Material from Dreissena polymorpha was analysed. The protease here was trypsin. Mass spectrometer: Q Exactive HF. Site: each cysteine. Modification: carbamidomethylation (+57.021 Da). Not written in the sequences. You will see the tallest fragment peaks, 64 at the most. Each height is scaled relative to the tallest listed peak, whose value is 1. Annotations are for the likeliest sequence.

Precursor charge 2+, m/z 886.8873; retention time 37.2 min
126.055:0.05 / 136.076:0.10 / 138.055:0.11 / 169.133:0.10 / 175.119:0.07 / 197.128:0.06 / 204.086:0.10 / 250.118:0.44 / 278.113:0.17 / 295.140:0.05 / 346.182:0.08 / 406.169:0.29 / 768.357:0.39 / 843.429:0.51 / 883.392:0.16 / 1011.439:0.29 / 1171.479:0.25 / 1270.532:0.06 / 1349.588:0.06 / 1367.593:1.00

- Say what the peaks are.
  - 136.076: immonium Y
- 169.133: PV-CO internal
- 175.119: y1
- 197.128: PV internal
- 250.118: a2
- 278.113: b2
- 346.182: y3
- 406.169: b3
- 768.357: y7
- 883.392: y8
- 1011.439: y10
- 1171.479: y11
- 1270.532: y12
- 1349.588: y13-H2O
- 1367.593: y13

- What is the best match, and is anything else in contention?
  1. NYQPVCGADGTTYGNR (confidence 0.99)